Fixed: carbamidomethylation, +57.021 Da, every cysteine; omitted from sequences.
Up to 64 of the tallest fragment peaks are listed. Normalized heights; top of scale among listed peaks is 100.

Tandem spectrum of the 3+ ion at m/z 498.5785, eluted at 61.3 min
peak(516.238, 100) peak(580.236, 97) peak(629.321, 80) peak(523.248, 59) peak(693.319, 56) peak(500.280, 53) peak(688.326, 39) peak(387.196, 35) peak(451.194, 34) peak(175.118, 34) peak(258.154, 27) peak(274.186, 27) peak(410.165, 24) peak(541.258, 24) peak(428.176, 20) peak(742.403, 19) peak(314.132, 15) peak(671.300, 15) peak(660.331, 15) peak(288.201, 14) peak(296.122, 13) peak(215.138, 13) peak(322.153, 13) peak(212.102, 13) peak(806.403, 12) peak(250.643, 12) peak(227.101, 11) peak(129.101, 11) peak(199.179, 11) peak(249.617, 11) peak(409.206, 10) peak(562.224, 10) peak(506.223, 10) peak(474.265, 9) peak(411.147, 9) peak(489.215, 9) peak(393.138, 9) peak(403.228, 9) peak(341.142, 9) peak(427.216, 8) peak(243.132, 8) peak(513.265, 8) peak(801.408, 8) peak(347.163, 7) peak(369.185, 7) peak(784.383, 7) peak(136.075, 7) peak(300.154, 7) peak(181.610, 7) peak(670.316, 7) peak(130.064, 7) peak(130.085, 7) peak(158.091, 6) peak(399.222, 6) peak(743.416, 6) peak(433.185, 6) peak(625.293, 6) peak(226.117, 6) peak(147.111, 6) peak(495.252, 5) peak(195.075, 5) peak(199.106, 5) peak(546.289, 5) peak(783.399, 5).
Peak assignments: y1-NH3 = 158.091, y1 = 175.118, b2-NH3 = 195.075, internal PE-CO = 199.106, b2 = 212.102, internal LE-CO = 215.138, internal PE = 227.101, internal LE = 243.132, y2-CH4SO = 258.154, internal PES-H2O = 296.122, internal PES = 314.132, y2 = 322.153, b3 = 341.142, y5++ = 347.163, y3-CH4SO = 387.196, b4-H2O = 410.165, b4-NH3 = 411.147, internal PESL = 427.216, b4 = 428.176, y3-H2O = 433.185, y3 = 451.194, a5 = 513.265, y4-CH4SO = 516.238, b5-H2O = 523.248, b5 = 541.258, y4-H2O = 562.224, y4 = 580.236, y5-CH4SO = 629.321, a6 = 660.331, b6-H2O = 670.316, b6-NH3 = 671.300, b6 = 688.326, y5 = 693.319, y6-CH4SO = 742.403, b7-H2O = 783.399, b7-NH3 = 784.383, b7 = 801.408, y6 = 806.403
Assignment: NPESLFLLEEM[+15.9949]R
Certainty: 99%
Other candidates: none in contention
Molecular formula: C65H104N16O22S
Monoisotopic mass: 1492.7232 Da
Error: -6.4 ppm
Backbone bonds with an ion: 10 of 11
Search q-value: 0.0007
Protein: Unconventional myosin-If (Myo1f, P70248)
Position in protein: 678-689
Observed mass: 1492.714 Da

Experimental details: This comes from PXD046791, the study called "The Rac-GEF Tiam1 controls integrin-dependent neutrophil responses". The material is from Mus musculus. The sample: material: neutrophils; treatment: fMLP; bait GST-Rac1-G15A; extract: GST-Rac1-G15A pull-down, high-pH reversed-phase fractions. Proteolysis: trypsin. Measured on Orbitrap Fusion Lumos (HCD).